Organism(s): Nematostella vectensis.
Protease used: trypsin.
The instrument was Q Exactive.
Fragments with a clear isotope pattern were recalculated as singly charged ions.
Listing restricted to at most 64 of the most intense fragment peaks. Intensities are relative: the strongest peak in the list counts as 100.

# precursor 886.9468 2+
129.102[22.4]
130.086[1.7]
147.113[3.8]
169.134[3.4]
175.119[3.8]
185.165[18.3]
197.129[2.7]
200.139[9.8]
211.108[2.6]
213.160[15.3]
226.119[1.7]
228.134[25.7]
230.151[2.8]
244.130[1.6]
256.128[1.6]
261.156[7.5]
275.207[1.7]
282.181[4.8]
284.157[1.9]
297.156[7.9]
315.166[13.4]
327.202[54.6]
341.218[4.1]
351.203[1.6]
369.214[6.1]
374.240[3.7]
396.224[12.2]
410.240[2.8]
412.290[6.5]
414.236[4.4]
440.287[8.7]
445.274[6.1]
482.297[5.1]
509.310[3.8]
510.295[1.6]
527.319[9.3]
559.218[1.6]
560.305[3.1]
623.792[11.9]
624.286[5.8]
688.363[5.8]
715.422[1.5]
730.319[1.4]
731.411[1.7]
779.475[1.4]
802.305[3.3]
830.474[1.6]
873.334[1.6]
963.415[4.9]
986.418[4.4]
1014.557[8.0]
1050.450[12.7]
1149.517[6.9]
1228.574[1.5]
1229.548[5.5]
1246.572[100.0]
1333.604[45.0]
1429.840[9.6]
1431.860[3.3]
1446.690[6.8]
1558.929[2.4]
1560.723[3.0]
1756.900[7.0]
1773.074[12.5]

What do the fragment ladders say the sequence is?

The precursor appears at m/z 886.9468 with charge 2+; its neutral mass is 1771.879 Da.

Reading from the C-terminal end, the y series starts at water plus a proton (19.018):
y1 147.113: +128.095 = K
y2 261.156: +114.043 = N
y3 374.240: +113.084 = L/I
y4 445.274: +71.034 = A
y5 560.305: +115.031 = D
y6 688.363: +128.058 = Q
y8 963.415: +275.052 = a gap that fits C(+57.02) + D (order open)
y9 1050.450: +87.035 = S
y10 1149.517: +99.067 = V
y11 1246.572: +97.055 = P
y12 1333.604: +87.032 = S
y13 1446.690: +113.086 = L/I
y14 1560.723: +114.033 = N
How far from the last y ion to MH+? 212.16 = a gap that fits L/I + V (order open)

Reading the b ions from the N-terminus, with a proton (1.007) as the start:
b2 213.160: +212.153 = a gap that fits L/I + V (order open)
b3 327.202: +114.042 = N
b4 440.287: +113.085 = L/I
b5 527.319: +87.032 = S

That gives [212.153]NLSPVS[275.052]QDALNK; these steps do not settle the rest. I and L are not distinguished.

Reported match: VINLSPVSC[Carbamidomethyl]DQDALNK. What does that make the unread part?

212.153: VI, 212.152 by calculation
275.052: C[Carbamidomethyl]D, 275.058 by calculation
Total: 1771.877 Da calculated, 1771.879 Da from the precursor.

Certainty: very strong
Annotation:
- y1, 147.113
- y2, 261.156
- y3, 374.240
- y4, 445.274
- y5, 560.305
- y6, 688.363
- y8, 963.415
- y9, 1050.450
- y10, 1149.517
- y11, 1246.572
- y11^2, 623.792
- y12, 1333.604
- y13, 1446.690
- y14, 1560.723
- b2, 213.160
- b3, 327.202
- b4, 440.287
- b5, 527.319
- y1-H2O, 129.102
- y1-NH3, 130.086
- y2-NH3, 244.130
- y11-NH3, 1229.548
- b5-H2O, 509.310
- b5-NH3, 510.295
- a2, 185.165
- a4, 412.290
- internal PV-CO, 169.134
- internal PV, 197.129
- internal IN-CO, 200.139
- internal IN, 228.134
- internal NLS-H2O, 297.156
- internal NLS, 315.166
- internal INL, 341.218
- internal PVSC[Carbamidomethyl]D, 559.218